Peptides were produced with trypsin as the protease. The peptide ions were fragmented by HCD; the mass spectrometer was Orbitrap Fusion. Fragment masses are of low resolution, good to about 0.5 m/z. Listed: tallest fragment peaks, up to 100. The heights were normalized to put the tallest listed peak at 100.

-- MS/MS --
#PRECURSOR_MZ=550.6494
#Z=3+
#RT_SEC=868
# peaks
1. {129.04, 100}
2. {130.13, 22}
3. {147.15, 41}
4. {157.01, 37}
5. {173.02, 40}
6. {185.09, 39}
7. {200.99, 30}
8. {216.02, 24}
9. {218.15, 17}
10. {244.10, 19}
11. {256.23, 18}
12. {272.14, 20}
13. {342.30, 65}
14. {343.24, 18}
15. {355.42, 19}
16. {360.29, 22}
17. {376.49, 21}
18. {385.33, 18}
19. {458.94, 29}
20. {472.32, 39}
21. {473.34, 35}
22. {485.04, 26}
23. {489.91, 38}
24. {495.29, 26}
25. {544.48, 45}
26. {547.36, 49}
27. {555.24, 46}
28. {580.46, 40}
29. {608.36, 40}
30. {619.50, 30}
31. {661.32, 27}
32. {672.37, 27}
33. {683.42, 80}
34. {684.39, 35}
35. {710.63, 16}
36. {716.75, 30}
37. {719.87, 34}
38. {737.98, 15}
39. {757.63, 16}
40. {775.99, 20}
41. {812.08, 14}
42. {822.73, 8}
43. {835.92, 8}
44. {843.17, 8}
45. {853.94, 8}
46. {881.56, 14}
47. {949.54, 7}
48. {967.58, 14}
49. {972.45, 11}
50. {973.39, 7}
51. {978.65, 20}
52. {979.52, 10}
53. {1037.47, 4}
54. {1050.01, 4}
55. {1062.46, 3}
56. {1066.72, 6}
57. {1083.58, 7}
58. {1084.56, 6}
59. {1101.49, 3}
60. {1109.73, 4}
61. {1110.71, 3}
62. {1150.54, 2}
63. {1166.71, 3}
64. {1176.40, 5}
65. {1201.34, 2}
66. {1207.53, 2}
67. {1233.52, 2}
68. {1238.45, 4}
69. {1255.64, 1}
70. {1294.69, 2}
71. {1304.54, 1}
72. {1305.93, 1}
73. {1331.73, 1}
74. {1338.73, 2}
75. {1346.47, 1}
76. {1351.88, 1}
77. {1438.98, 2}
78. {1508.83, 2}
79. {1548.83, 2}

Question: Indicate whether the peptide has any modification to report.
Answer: Nope.

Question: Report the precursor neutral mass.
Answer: 1648.926 Da; that is (m/z − 1.00728) times 3.

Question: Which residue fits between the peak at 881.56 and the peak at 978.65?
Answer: The gap equals 97.09 and corresponds to proline (P), which has a residue mass of 97.05.

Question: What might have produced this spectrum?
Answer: AEQSKQPPTPLLGRK
Assignment confidence: 0.99
Other candidates: none

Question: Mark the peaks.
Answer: [(129.04, "y1-H2O"), (147.15, "y1"), (173.02, "a2"), (200.99, "b2"), (342.30, "y3-H2O or y6++"), (360.29, "y3"), (376.49, "b7-H2O++"), (385.33, "b7++"), (473.34, "y4"), (489.91, "y9++"), (580.46, "b11-H2O++"), (661.32, "y12++"), (672.37, "b6"), (683.42, "y6"), (684.39, "y6 isotope"), (881.56, "y8"), (949.54, "b9-H2O"), (967.58, "b9"), (978.65, "y9"), (979.52, "y9 isotope")]

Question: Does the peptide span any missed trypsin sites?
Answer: Yes, 2: after K5 and R14.

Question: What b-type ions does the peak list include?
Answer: b2, b6, b7 and b9.